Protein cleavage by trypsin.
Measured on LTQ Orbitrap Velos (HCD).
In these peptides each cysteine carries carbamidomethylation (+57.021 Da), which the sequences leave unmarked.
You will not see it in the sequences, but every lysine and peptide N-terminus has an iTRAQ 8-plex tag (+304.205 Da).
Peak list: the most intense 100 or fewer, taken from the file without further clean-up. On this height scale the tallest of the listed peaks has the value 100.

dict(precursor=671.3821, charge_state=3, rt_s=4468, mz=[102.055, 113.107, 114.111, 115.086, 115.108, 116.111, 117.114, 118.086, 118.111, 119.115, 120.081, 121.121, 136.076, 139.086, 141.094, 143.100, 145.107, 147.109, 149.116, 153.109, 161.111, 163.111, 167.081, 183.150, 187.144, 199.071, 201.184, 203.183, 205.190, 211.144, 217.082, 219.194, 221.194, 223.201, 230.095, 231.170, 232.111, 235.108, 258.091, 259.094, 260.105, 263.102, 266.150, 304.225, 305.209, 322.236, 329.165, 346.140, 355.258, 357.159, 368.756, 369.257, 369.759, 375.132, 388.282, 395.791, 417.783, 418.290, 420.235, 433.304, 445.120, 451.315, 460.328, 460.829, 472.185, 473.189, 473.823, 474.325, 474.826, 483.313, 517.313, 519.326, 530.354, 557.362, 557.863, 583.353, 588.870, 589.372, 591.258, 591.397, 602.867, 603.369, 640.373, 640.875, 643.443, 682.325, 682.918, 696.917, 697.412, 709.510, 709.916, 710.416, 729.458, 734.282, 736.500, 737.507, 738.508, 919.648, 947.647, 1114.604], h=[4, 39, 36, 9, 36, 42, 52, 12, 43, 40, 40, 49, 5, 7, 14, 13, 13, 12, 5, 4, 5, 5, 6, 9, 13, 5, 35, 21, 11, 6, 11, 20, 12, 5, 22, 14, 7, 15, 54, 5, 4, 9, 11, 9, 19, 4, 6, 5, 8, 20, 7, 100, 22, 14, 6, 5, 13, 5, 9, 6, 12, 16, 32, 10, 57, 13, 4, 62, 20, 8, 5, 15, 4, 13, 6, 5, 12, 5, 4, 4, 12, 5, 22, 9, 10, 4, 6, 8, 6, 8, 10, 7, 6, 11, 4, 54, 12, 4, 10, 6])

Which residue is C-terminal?
Valine (V).

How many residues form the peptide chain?
Residue count: 12.

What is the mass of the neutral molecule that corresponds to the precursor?
The calculation (m/z − 1.00728) × 3 returns 2011.124 Da.

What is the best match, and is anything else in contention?
KPLPCVDFDTLV (99%)

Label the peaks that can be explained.
  369.26 b1 2+
  474.33 b3 2+
  472.19 internal PCVD
  737.51 b1
  117.11 reporter
  121.12 reporter
  118.11 reporter
  116.11 reporter
  119.12 reporter
  113.11 reporter
  114.11 reporter
  115.11 reporter
  369.76 b1 2+ iso1
  357.16 internal PCV
  474.83 b3 2+ iso1
  305.21 whole tag
  375.13 internal CVD
  231.17 y2
  417.78 b2 2+
  473.19 internal PCVD iso1
  602.87 b5 2+
  738.51 b1 iso1
  734.28 internal PCVDFD
  709.92 b7 2+
  947.65 b3
  709.51 a1
  710.42 b7 2+ iso1
  418.29 b2 2+ iso1
  603.37 b5 2+ iso1
  682.33 internal PLPCVD
  919.65 a3

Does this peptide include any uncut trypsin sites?
There are none.